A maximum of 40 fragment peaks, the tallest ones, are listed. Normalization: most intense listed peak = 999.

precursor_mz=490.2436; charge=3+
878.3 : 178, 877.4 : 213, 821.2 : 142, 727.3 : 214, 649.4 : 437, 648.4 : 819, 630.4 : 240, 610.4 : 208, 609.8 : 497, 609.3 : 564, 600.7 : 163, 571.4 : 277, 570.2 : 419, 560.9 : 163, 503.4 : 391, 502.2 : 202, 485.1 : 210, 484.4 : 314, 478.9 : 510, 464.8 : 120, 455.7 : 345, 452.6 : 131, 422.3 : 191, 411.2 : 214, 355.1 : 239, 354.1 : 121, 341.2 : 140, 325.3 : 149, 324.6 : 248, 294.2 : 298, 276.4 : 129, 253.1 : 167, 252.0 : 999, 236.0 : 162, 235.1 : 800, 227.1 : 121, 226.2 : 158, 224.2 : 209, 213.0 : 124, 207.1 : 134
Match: NHPDKGGDPEKFK
Match confidence: near certain, 99%
Chemical formula: C64H97N19O21
Monoisotopic mass: 1467.7106 Da
Bonds covered: 11 of 12
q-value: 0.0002
Neutral mass: 1467.709 Da
Fragment annotation:
878.3 : 178 ?, 877.4 : 213 y8, 821.2 : 142 b8, 727.3 : 214 ?, 649.4 : 437 ?, 648.4 : 819 y5, 630.4 : 240 y5-H2O, 610.4 : 208 ?, 609.8 : 497 ?, 609.3 : 564 y11^2+, 600.7 : 163 ?, 571.4 : 277 ?, 570.2 : 419 ?, 560.9 : 163 y10^2+, 503.4 : 391 y9^2+, 502.2 : 202 ?, 485.1 : 210 ?, 484.4 : 314 prec-H2O^3+, 478.9 : 510 ?, 464.8 : 120 ?, 455.7 : 345 ?, 452.6 : 131 y12^3+, 422.3 : 191 y3, 411.2 : 214 b8^2+ or y7^2+, 355.1 : 239 ?, 354.1 : 121 b7^2+, 341.2 : 140 ?, 325.3 : 149 b6^2+, 324.6 : 248 ?, 294.2 : 298 y2, 276.4 : 129 y4^2+, 253.1 : 167 ?, 252.0 : 999 b2, 236.0 : 162 ?, 235.1 : 800 ?, 227.1 : 121 ?, 226.2 : 158 ?, 224.2 : 209 a2, 213.0 : 124 ?, 207.1 : 134 ?

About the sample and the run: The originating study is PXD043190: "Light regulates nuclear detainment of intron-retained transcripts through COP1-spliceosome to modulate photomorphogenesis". The analysed material came from Arabidopsis thaliana. Sample conditions: genotype: DCS5 overexpression (YFP tag); treatment: immunoprecipitation bait DCS5 (YFP tag). Digested with trypsin. Spectra from Orbitrap Fusion, fragmentation method HCD. Fragment tolerance: 0.5 m/z.